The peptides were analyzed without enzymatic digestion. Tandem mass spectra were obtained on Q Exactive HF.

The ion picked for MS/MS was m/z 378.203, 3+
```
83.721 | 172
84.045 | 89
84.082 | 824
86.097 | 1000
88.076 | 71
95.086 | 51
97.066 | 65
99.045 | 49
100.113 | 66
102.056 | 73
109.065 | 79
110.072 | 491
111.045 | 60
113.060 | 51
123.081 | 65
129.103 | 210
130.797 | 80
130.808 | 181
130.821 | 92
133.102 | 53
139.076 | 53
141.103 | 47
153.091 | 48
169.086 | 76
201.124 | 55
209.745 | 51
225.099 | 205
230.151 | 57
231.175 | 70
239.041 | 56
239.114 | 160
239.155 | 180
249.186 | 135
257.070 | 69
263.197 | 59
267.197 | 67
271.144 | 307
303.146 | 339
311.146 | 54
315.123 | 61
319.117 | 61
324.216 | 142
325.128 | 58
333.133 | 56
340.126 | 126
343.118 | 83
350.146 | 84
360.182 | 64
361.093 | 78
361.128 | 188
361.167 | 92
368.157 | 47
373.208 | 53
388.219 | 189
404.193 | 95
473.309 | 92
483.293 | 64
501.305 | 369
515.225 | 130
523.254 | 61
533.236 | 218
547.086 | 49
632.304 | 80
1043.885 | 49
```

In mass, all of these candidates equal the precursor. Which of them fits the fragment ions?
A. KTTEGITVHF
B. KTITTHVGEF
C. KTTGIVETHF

Option: C; peptide: KTTGIVETHF. b and y ion matches: 2 for A, 1 for B and 7 for C.

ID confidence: 99%
Assignments:
- immonium E-H2O, 84.05
- immonium K-NH3, 84.08
- immonium L/I, 86.10
- immonium E, 102.06
- immonium H, 110.07
- b2, 230.15
- y2, 303.15
- int. ETH-H2O, 350.15
- int. ETH, 368.16
- int. TTGI, 373.21
- b4, 388.22
- y3, 404.19
- a5, 473.31
- b5-H2O, 483.29
- b5, 501.31
- y4-H2O, 515.23
- y4, 533.24
- y5, 632.30